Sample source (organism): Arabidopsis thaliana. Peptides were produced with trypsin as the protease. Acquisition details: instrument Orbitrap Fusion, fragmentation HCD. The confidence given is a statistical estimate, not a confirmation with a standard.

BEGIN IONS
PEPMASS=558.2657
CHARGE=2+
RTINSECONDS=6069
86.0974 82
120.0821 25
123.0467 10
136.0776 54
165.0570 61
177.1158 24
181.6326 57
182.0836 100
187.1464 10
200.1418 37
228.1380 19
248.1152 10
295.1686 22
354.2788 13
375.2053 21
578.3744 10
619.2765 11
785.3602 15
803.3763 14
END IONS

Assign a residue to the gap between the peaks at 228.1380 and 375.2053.
For a gap of 147.0673, the match is phenylalanine (F), with residue mass 147.0684.

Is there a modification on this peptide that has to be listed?
None to report.

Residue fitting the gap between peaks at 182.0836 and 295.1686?
The gap equals 113.0850 and corresponds to leucine or isoleucine (L/I), which has a residue mass of 113.0841.

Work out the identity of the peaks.
| m/z | ion |
|---|---|
| 182.0836 | y1+ |
| 86.0974 | imm L/I |
| 136.0776 | imm Y |
| 200.1418 | a2+ |
| 120.0821 | imm F |
| 295.1686 | y2+ |
| 375.2053 | b3+ |
| 228.1380 | b2+ |
| 803.3763 | b7-H2O+ |
| 619.2765 | b5+ |

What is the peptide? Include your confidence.
NLFDETTLY [99%]

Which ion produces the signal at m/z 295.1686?
Peak m/z 295.1686 -> y2+: the last 2 residues (LY), charge 1+.

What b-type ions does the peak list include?
b2, b3 and b5.

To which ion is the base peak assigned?
m/z 182.0836 is due to y1+, that is, the last residue (Y), charge 1+.

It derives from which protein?
Light-harvesting complex-like protein 3 isotype 1, chloroplastic (LIL3.1, Q9SYX1), residues 233 to 241; it is shared, with other genes numbering 1.